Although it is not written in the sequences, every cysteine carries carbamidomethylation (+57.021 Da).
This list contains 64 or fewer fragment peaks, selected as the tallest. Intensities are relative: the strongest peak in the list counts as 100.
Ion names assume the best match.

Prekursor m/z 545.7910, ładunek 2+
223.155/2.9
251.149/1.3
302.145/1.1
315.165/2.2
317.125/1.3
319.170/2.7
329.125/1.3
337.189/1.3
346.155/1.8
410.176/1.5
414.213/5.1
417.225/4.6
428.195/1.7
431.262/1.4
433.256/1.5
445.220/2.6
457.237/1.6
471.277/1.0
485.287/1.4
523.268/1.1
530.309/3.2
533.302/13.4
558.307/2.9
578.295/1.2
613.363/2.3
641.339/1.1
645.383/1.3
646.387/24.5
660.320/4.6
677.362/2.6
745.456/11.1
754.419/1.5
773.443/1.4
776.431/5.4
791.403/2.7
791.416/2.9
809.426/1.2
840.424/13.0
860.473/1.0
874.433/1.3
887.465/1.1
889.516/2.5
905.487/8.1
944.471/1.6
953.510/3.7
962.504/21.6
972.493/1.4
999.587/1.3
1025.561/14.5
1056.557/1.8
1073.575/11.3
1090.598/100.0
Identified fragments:
  223.155 a2
  251.149 b2
  315.165 y3-NH3
  414.213 b3
  431.262 y4
  578.295 y5
  613.363 y6-CH4SO
  660.320 b5
  677.362 y6
  776.431 y7-CH4SO
  809.426 b7-CH4SO
  840.424 y7
  889.516 y8-CH4SO
  944.471 b8
  953.510 y8
Interpretation: HLYVM(ox)VNAK
Confidence: 90%
Other possibilities: none
Elemental formula: C49H79N13O13S | Calculated monoisotopic mass: 1089.5641 Da

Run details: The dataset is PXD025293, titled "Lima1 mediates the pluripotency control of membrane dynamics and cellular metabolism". The specimen is from Mus musculus. Sample details: treatment: proximity-dependent biotinylation of Lima1 interactors; extract: anti-biotin antibody enrichment of biotinylated peptides. The peptides result from digestion with trypsin. Note that the instrument was timsTOF Pro. Processing: isotope clusters collapsed and converted to charge 1; other peaks left as measured.